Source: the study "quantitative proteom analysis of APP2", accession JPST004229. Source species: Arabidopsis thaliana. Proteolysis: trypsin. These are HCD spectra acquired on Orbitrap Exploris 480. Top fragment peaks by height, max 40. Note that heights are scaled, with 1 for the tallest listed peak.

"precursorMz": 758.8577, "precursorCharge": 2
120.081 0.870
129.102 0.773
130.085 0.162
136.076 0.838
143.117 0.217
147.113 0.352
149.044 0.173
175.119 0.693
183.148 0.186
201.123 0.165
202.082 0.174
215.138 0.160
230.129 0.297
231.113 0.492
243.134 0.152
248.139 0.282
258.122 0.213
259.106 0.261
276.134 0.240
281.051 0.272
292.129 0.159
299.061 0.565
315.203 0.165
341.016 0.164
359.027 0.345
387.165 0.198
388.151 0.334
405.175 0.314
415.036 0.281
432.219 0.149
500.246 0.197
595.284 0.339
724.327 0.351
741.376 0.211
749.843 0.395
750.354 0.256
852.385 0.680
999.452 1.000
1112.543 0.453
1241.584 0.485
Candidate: QFELFQEYQER
Match probability: 99%
Could also be: n/a
Molecular formula: C69H97N17O22 | Calculated mass: 1515.6994 Da | Share of listed intensity explained: 63% | Source protein: GDSL esterase/lipase At4g28780 (At4g28780, Q9SVU5) | Protein positions: 134-144 | Precursor neutral mass: 1515.701 Da | Order not shown by the fragments: Q1-F2, Q9-E10
Marked peaks: 999.45 (y7); 120.08 (imm. F); 136.08 (imm. Y); 175.12 (y1); 852.39 (y6); 1241.58 (y9); 1112.54 (y8); 749.84 (p-H2O^2); 724.33 (y5); 595.28 (y4); 388.15 (b3-NH3); 405.18 (b3); 248.14 (a2); 259.11 (b2-NH3); 276.13 (b2); 258.12 (b2-H2O); 387.17 (b3-H2O); 500.25 (b4-H2O); 215.14 (internal-EL-CO); 292.13 (internal-YQ); 243.13 (internal-EL); 432.22 (y3)